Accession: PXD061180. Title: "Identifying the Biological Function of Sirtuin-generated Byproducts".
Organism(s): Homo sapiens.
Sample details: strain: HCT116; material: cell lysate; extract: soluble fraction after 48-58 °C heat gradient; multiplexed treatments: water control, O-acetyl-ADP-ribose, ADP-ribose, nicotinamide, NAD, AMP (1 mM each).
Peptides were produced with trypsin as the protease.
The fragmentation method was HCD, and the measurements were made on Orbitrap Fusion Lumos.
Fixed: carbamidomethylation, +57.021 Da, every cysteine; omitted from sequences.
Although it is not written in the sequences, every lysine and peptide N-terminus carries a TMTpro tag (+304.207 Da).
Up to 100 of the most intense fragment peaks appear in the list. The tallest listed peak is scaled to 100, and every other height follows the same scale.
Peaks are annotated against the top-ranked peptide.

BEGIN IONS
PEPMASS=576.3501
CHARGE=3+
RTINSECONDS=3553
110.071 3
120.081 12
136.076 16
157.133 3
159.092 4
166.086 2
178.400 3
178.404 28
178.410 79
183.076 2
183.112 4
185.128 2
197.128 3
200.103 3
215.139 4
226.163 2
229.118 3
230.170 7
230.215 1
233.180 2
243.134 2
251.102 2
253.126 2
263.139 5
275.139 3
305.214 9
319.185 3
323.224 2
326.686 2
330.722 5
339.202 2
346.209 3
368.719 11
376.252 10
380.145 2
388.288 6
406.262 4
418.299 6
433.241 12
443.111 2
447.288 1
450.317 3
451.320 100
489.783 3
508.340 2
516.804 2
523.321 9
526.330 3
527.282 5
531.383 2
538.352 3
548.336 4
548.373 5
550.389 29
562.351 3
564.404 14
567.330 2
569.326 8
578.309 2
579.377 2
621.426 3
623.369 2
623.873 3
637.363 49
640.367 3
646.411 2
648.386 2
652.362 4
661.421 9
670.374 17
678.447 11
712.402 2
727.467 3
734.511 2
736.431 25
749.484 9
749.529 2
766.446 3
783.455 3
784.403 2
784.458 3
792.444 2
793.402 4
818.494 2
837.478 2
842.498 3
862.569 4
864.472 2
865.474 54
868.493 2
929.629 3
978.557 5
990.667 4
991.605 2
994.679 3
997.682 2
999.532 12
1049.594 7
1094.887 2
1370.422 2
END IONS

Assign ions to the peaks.
451.320 -> y_1; 226.163 -> y_1²⁺; 550.389 -> y_2; 678.447 -> y_3; 749.484 -> y_4; 862.569 -> y_5; 991.605 -> y_6; 376.252 -> b_1; 523.321 -> b_2; 637.363 -> b_3; 736.431 -> b_4; 865.474 -> b_5; 978.557 -> b_6; 1049.594 -> b_7; 661.421 -> y_3-NH3; 837.478 -> a_5; 157.133 -> internal LA-CO; 185.128 -> internal LA; 200.103 -> internal AQ; 215.139 -> internal EL-CO; 229.118 -> internal VE; 243.134 -> internal EL; 120.081 -> immonium F; 305.214 -> cleaved tag

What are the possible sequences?
AFNVELAQVK
How sure: 99%
Also possible: none found
Likely co-fragmented peptide: TYTLTDYLK, 3+, precursor 576.00. Ions: 564.404 -> y_2; 569.326 -> b_2; 670.374 -> b_3; 727.467 -> y_3; 783.455 -> b_4; 842.498 -> y_4; 999.532 -> b_6